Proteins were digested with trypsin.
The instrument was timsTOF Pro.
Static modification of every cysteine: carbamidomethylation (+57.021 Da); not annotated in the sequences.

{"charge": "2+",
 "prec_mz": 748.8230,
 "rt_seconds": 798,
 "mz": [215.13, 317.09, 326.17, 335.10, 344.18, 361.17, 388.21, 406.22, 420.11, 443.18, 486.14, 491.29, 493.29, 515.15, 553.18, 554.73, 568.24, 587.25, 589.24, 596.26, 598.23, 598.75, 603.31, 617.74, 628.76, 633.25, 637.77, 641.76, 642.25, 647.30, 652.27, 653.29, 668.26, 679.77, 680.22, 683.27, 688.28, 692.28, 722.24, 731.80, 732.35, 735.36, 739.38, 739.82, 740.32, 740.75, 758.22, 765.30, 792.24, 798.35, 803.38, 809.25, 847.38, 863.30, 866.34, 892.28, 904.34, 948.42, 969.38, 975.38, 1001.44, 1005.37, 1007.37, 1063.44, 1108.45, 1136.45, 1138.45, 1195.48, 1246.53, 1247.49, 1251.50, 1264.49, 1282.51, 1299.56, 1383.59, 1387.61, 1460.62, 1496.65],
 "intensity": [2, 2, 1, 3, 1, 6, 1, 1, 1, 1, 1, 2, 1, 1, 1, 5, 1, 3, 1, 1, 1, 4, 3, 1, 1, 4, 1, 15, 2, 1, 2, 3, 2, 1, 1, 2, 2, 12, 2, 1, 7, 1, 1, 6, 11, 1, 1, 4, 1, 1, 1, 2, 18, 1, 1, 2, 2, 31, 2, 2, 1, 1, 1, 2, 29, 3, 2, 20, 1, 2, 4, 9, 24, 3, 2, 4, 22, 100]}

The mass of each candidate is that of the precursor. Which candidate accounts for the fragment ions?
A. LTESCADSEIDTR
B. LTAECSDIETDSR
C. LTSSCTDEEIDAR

Choose C, LTSSCTDEEIDAR. A count of matched b and y ions gives 5 for A, 4 for B and 12 for C.

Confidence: 0.99
Peak annotations: 361.17 -> y(3) | 603.31 -> y(5) | 732.35 -> y(6) | 847.38 -> y(7) | 948.42 -> y(8) | 1108.45 -> y(9) | 554.73 -> y(9)++ | 1195.48 -> y(10) | 1282.51 -> y(11) | 641.76 -> y(11)++ | 692.28 -> y(12)++ | 765.30 -> b(7) | 1251.50 -> b(11) | 589.24 -> y(10)-H2O++ | 1264.49 -> y(11)-H2O | 633.25 -> y(11)-NH3++ | 683.27 -> y(12)-H2O++ | 1005.37 -> b(9)-H2O | 739.82 -> prec-H2O++ | 740.32 -> prec-NH3++ | 1496.65 -> prec | 317.09 -> SSC-H2O internal | 335.10 -> SSC internal